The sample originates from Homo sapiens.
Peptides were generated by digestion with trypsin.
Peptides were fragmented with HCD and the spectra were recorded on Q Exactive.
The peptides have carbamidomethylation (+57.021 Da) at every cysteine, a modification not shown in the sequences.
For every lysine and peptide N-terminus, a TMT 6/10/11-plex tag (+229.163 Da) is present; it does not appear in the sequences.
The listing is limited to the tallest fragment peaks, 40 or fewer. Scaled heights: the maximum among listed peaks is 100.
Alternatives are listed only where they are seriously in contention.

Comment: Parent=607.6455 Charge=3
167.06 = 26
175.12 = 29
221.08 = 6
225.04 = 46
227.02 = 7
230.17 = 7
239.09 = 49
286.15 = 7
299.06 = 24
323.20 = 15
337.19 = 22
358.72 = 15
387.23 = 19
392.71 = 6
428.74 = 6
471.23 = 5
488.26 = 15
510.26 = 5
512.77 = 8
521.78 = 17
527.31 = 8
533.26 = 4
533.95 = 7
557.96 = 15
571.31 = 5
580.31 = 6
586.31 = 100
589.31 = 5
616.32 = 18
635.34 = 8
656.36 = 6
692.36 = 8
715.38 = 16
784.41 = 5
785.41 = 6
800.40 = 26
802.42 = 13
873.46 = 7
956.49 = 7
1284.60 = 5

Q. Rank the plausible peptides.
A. SRAEQM[+15.9949]ASVQNAQR (confident, 99%)

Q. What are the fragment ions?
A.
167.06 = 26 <n/a>
175.12 = 29 <y1>
221.08 = 6 <n/a>
225.04 = 46 <n/a>
227.02 = 7 <n/a>
230.17 = 7 <tag ion>
239.09 = 49 <n/a>
286.15 = 7 <y2-NH3>
299.06 = 24 <n/a>
323.20 = 15 <n/a>
337.19 = 22 <b4²⁺>
358.72 = 15 <n/a>
387.23 = 19 <n/a>
392.71 = 6 <b5-NH3²⁺>
428.74 = 6 <n/a>
471.23 = 5 <y4-NH3>
488.26 = 15 <y4>
510.26 = 5 <b7²⁺>
512.77 = 8 <n/a>
521.78 = 17 <n/a>
527.31 = 8 <b3-NH3>
533.26 = 4 <n/a>
533.95 = 7 <n/a>
557.96 = 15 <n/a>
571.31 = 5 <n/a>
580.31 = 6 <n/a>
586.31 = 100 <precursor-CH4SO³⁺>
589.31 = 5 <n/a>
616.32 = 18 <y5>
635.34 = 8 <n/a>
656.36 = 6 <b4-NH3>
692.36 = 8 <n/a>
715.38 = 16 <y6>
784.41 = 5 <b5-NH3>
785.41 = 6 <n/a>
800.40 = 26 <n/a>
802.42 = 13 <y7>
873.46 = 7 <y8>
956.49 = 7 <y9-CH4SO>
1284.60 = 5 <n/a>

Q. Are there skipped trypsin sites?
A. No cut occurred after R2, so the count is 1.